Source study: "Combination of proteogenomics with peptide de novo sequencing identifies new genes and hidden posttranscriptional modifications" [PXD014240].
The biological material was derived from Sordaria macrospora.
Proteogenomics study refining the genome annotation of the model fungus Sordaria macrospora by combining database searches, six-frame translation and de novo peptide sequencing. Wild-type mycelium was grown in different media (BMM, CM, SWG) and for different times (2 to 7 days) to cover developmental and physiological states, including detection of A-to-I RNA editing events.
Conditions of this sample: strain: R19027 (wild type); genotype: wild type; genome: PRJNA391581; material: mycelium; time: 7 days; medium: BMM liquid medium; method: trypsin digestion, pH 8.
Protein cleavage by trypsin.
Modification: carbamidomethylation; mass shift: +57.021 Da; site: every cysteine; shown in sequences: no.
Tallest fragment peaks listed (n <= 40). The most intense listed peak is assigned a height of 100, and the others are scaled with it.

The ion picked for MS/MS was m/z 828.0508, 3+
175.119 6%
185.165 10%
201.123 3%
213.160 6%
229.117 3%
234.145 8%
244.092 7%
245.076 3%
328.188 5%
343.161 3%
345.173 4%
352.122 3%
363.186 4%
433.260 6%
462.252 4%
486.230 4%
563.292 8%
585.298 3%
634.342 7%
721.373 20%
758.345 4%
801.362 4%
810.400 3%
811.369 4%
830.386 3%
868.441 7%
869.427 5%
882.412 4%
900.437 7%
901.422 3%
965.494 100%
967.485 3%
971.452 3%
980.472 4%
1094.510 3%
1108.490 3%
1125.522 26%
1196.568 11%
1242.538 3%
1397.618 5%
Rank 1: VLDETAEAAANGGSACPFSATVESK
Match probability: 0.99
Close rivals: none close
Theoretical neutral mass: 2481.1329 Da | Intensity explained: 79% | Cleavages seen: 15 of 24 | Protein: Globin-sensor domain-containing protein (SMACR_00294, A0A8S9A5U9) | Residues: 228-252 | Organism: Sordaria macrospora | Observed mass: 2481.131 Da | Stretches of unproven order: V1-L2, E4-E7, G12-S14, A20-T21, S24-K25
Fragment matches: 234.145 y2; 363.186 y3; 462.252 y4; 634.342 y6; 721.373 y7; 868.441 y8; 965.494 y9; 1125.522 y10; 1196.568 y11; 1397.618 y14; 213.160 b2; 328.188 b3; 758.345 b7; 900.437 b9; 971.452 b10; 345.173 y3-H2O; 1108.490 y10-NH3; 811.369 b8-H2O; 882.412 b9-H2O; 185.165 a2; 201.123 int(TV); 229.117 int(LD); 245.076 int(DE); 343.161 int(AEAA)